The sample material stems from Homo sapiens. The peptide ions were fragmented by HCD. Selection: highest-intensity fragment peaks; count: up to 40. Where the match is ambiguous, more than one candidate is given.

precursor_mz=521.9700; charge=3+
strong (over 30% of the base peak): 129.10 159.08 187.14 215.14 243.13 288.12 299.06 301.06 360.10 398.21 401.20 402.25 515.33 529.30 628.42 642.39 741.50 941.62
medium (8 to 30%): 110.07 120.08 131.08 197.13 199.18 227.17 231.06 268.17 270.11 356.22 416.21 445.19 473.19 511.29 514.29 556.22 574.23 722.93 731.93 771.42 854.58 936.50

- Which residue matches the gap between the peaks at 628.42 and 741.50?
  Between the peaks lies a gap of 113.08, matching leucine or isoleucine (L/I), for which the residue mass is 113.08.

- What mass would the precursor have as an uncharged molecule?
  1562.888 Da; that is (m/z − 1.00728) times 3.

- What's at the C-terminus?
  Arginine, written R.

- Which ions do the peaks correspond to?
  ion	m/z
y4	515.33
y5	628.42
y6	741.50
y3	402.25
y8	941.62
b2	159.08
y13²⁺	731.93
b9	936.50
y13-H2O²⁺	722.93
a2	131.08
y7	854.58
imm(H)	110.07

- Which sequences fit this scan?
  * TGAQQHSILLLLNR, probability 99%